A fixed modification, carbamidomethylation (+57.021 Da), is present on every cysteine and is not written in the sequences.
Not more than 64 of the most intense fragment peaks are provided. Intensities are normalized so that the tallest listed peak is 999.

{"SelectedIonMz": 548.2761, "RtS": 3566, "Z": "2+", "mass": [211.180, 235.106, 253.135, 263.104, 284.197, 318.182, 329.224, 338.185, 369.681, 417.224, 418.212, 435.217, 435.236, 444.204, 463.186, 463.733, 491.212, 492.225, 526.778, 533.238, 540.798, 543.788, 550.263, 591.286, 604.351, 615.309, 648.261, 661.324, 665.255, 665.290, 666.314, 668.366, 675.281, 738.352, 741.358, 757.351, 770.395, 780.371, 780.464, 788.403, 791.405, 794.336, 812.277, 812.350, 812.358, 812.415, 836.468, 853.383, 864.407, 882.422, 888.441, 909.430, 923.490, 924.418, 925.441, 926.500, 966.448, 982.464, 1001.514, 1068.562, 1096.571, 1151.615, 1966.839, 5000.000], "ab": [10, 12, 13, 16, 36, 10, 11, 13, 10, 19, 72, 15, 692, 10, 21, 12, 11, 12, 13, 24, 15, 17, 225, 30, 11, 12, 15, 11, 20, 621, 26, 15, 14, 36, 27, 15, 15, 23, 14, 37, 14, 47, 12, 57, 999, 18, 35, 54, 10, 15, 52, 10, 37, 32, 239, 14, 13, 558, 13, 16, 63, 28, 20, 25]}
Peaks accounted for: {"338.185": "y2 +YR", "435.236": "y3 +P", "550.263": "y4 +D", "665.290": "y5 +D", "812.358": "y6 +F", "925.441": "y7 +L", "982.464": "y8 +G", "284.197": "b3 +LGL", "661.324": "b6 +FDD", "417.224": "y3-H2O", "418.212": "y3-NH3", "533.238": "y4-NH3", "648.261": "y5-NH3", "263.104": "internal FD", "318.182": "internal GLF", "491.212": "internal LFDD"}
Call: LGLFDDPYR (firm, 99%)
Modifications: none
Chemical formula: C51H74N12O15
Error: -1.8 ppm
Explained intensity: 77%
Backbone bonds with an ion: 7 of 8
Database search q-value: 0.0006
Residues whose order the peaks leave open: Y8-R9

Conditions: Sample from Adineta vaga. The sample: material: whole animal soluble protein extract. The sample was digested using trypsin. For these measurements the instrument was timsTOF Pro.